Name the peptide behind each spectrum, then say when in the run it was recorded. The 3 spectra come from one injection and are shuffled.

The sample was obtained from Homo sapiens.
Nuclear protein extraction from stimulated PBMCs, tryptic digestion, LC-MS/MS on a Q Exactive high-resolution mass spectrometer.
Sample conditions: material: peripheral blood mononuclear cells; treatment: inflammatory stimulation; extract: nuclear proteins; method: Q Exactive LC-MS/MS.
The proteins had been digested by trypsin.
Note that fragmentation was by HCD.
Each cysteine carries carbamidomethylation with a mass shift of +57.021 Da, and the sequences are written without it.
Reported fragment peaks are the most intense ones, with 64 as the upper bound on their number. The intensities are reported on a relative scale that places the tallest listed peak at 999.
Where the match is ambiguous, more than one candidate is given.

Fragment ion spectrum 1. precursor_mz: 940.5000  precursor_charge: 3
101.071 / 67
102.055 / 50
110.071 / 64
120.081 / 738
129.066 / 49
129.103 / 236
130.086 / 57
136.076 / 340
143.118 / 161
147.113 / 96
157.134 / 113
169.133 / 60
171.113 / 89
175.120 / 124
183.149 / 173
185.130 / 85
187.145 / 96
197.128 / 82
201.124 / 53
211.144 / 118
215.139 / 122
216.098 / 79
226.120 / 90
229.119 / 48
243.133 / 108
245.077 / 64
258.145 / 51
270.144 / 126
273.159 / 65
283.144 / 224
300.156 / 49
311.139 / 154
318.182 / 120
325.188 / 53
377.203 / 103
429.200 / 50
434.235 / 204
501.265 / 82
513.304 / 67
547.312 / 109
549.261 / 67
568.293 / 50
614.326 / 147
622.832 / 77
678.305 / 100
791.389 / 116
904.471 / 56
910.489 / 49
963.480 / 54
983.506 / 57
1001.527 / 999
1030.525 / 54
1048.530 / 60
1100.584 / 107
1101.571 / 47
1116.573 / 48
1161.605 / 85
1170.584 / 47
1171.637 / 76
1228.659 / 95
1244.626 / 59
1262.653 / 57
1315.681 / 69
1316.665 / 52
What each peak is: [(101.071, "Q immonium"), (102.055, "E immonium"), (129.066, "int. GA"), (136.076, "Y immonium"), (143.118, "int. AV-28"), (157.134, "a2"), (169.133, "int. VP-28"), (171.113, "int. AV"), (175.120, "y1"), (183.149, "int. PL-28"), (185.130, "b2"), (187.145, "int. LT-28"), (197.128, "int. VP"), (201.124, "int. LD-28"), (211.144, "int. PL"), (215.139, "int. LT"), (216.098, "int. QS"), (229.119, "int. LD"), (243.133, "int. EL"), (245.077, "int. DE"), (300.156, "b3"), (325.188, "int. GAVP"), (429.200, "b4"), (434.235, "y4"), (501.265, "y9(2+)"), (549.261, "y5"), (568.293, "int. PLLED"), (622.832, "b11-18(2+)"), (678.305, "y6"), (791.389, "y7"), (904.471, "y8"), (983.506, "y9-18"), (1001.527, "y9"), (1030.525, "b9-18"), (1048.530, "b9"), (1100.584, "y10"), (1161.605, "b10"), (1171.637, "y11"), (1228.659, "y12"), (1262.653, "b11"), (1315.681, "y13")]
Candidates, best first:
- ALDELKQSYLTLESGAVPLLEDTASR 0.90
Eluted at 217.6 min

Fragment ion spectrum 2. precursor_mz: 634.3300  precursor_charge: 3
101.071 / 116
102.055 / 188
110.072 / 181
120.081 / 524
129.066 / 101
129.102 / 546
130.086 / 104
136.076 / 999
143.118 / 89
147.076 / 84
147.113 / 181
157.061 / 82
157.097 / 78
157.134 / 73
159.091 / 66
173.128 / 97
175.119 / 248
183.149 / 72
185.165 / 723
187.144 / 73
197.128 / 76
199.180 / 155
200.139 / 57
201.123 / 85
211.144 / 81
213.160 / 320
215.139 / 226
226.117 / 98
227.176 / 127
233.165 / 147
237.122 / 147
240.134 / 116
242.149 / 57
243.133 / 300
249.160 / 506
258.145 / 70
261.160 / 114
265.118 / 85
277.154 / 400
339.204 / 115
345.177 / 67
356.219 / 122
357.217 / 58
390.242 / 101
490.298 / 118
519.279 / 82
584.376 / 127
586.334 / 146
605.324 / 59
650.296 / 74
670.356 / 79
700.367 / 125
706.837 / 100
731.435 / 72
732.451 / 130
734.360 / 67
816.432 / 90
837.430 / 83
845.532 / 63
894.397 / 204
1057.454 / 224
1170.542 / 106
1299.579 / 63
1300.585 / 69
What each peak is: [(101.071, "Q immonium"), (102.055, "E immonium"), (129.102, "y1-18"), (130.086, "y1-17"), (136.076, "Y immonium"), (147.113, "y1"), (185.165, "a2"), (213.160, "b2"), (345.177, "y3-17"), (356.219, "int. LLE"), (490.298, "y4"), (519.279, "int. YLLE"), (584.376, "b5-18"), (605.324, "y5"), (650.296, "y10(2+)"), (706.837, "y11(2+)"), (731.435, "b6"), (734.360, "y6"), (894.397, "y7"), (1057.454, "y8"), (1170.542, "y9"), (1299.579, "y10"), (1300.585, "y10 iso1")]
Candidates, best first:
- VLYLLELYCEDKQSK 0.99
Eluted at 158.1 min

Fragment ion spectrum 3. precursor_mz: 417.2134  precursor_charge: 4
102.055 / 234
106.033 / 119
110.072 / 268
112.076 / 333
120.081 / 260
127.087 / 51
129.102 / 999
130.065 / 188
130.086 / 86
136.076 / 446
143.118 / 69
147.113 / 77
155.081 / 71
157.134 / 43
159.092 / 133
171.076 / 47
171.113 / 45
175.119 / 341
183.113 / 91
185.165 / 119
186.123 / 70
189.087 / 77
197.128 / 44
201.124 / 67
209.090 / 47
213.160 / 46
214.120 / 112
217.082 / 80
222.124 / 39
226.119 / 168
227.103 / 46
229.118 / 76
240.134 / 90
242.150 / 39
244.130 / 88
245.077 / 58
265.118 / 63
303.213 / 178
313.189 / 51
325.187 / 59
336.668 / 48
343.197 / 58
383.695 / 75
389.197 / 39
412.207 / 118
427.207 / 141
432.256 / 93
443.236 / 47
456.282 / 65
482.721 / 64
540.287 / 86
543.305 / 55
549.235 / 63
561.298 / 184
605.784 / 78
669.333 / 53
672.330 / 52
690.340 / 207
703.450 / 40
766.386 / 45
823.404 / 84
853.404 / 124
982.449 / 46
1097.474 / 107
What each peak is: [(102.055, "E immonium"), (136.076, "Y immonium"), (175.119, "y1"), (201.124, "a2"), (229.118, "b2"), (303.213, "y2"), (336.668, "y5-18(2+)"), (343.197, "int. DKV"), (427.207, "y6(2+)"), (432.256, "y3"), (456.282, "b4"), (482.721, "y7-18(2+)"), (549.235, "y8(2+)"), (561.298, "y4"), (605.784, "y9(2+)"), (672.330, "y5-18"), (690.340, "y5"), (853.404, "y6"), (982.449, "y7"), (1097.474, "y8")]
Candidates, best first:
- LDKVLDEYEEEKR 0.99
Eluted at 22.8 min